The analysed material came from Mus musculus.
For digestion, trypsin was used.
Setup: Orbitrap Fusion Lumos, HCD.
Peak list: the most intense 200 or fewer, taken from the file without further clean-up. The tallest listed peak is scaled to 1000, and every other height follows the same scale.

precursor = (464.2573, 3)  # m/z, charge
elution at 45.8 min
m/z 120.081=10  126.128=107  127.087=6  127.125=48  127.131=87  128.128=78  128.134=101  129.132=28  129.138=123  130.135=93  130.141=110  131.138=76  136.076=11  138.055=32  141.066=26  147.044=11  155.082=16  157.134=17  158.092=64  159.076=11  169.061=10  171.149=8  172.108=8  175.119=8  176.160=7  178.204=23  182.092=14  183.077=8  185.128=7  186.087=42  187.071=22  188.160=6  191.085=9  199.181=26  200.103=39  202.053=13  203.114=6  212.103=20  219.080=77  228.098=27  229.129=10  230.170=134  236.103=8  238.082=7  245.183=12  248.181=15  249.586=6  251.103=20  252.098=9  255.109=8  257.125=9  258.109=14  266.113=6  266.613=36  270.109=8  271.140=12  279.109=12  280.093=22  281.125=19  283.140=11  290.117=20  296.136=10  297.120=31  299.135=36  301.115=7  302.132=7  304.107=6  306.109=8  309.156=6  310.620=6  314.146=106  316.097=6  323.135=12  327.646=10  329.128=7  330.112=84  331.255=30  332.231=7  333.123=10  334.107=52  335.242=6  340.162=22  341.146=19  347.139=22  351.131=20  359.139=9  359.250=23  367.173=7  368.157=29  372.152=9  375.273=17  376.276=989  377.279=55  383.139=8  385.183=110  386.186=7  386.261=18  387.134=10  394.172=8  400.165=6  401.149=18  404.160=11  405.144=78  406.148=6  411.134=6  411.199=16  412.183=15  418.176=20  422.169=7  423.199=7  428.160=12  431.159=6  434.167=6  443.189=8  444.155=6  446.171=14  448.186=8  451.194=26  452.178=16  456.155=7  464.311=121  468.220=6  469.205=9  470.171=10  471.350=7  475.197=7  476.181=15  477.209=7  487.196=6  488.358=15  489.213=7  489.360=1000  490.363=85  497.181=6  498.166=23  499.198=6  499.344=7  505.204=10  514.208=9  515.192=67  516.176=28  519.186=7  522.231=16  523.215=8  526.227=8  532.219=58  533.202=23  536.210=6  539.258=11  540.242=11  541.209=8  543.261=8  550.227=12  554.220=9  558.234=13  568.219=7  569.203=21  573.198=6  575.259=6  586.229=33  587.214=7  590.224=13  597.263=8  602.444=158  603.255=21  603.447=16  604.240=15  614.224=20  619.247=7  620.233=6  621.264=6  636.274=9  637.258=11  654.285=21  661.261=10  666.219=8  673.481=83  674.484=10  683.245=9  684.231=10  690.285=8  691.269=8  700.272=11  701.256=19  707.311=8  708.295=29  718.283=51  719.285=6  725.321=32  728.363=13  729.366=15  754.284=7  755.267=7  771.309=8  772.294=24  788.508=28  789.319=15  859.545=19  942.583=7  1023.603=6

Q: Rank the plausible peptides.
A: NAQAM[Oxidation]ADALLK[TMT6plex]
Confidence: 0.99

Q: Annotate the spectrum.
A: tag reporter (126.128), tag reporter (127.125), tag reporter (127.131), tag reporter (128.128), tag reporter (128.134), tag reporter (129.132), tag reporter (129.138), tag reporter (130.135), tag reporter (130.141), tag reporter (131.138), int. AL-CO (157.134), a2 (158.092), int. AD-CO (159.076), b2-NH3 (169.061), int. AQ-CO (172.108), int. AL (185.128), b2 (186.087), int. AD (187.071), int. AM[Oxidation]-CO (191.085), int. AQ (200.103), int. AM[Oxidation] (219.080), intact tag (230.170), y2²⁺ (245.183), int. ADA (258.109), int. AQA (271.140), int. AM[Oxidation]A (290.117), b3-H2O (296.136), b3-NH3 (297.120), b3 (314.146), int. M[Oxidation]AD (334.107), int. QAM[Oxidation] (347.139), y1-NH3 (359.250), b4-H2O (367.173), b4-NH3 (368.157), y1 (376.276), y1 isotope (377.279), b4 (385.183), b4 isotope (386.186), int. AM[Oxidation]AD (405.144), int. AM[Oxidation]AD isotope (406.148), int. AQAM[Oxidation] (418.176), b5-CH4SO (468.220), y2-H2O (471.350), y2 (489.360), y2 isotope (490.363), b5-H2O (514.208), b5-NH3 (515.192), b5 (532.219), b6-CH4SO (539.258), a6 (575.259), b6-NH3 (586.229), y3 (602.444), b6 (603.255), y3 isotope (603.447), b7-CH4SO (654.285), y4 (673.481), y4 isotope (674.484), a7 (690.285), b7-H2O (700.272), b7-NH3 (701.256), b7 (718.283), b7 isotope (719.285), b8-CH4SO (725.321), b8-H2O (771.309), b8-NH3 (772.294), y5 (788.508), b8 (789.319), y6 (859.545), y7-CH4SO (942.583)

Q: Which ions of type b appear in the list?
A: b2, b3, b4, b5, b6, b7 and b8.

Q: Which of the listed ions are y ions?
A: y1, y2, y3, y4, y5 and y6.

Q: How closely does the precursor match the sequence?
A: The deviation from the calculated m/z of 464.2569 is +0.8 ppm.

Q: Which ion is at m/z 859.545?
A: m/z 859.545, ion y6, the last 6 residues (ADALLK), charge 1+.